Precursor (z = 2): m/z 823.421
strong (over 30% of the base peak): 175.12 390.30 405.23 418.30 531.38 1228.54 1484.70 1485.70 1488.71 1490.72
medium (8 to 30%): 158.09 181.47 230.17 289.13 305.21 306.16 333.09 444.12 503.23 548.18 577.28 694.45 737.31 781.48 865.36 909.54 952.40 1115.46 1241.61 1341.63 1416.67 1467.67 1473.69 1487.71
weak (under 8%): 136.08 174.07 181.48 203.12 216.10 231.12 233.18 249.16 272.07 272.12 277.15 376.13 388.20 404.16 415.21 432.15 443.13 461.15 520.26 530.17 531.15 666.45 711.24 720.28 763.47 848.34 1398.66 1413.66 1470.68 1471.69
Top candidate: [TMTpro]-ILYSQC[Carbamidomethyl]GDVMR
Estimated confidence: 99%
Molecular formula: C64[13C]7H117N17[15N]2O21S2; Calculated mass: 1644.8288 Da; Order not fixed by the main ion series: none
Peak assignments: {"y1": 175.12, "y2": 306.16, "y3": 405.23, "y4": 520.26, "y5": 577.28, "y6": 737.31, "y7": 865.36, "y8": 952.40, "y9": 1115.46, "y10": 1228.54, "b1": 418.30, "b2": 531.38, "b3": 694.45, "b4": 781.48, "b5": 909.54, "b8": 1241.61, "y1-NH3": 158.09, "y2-NH3": 289.13, "y3-NH3": 388.20, "y4-NH3": 503.23, "y6-NH3": 720.28, "y7-NH3": 848.34, "b4-H2O": 763.47, "a1": 390.30, "a3": 666.45, "internal VM-CO": 203.12, "internal SQ": 216.10, "internal VM": 231.12, "internal LY-CO": 249.16, "internal GDV": 272.12, "internal LY": 277.15, "internal C[Carbamidomethyl]GD": 333.09, "internal SQC[Carbamidomethyl]": 376.13, "internal C[Carbamidomethyl]GDV": 432.15, "internal QC[Carbamidomethyl]GD": 461.15, "imm. Y": 136.08, "intact tag": 305.21}

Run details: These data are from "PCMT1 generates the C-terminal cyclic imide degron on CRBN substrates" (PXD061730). Species listed for the study: Homo sapiens and Mus musculus. Conditions of this sample: run type: fraction series; material: hippocampus; tmt channels: wild type and Crbn knockout mice (4 each); fraction: 14. Proteolysis: trypsin. Acquired on Orbitrap Eclipse with HCD.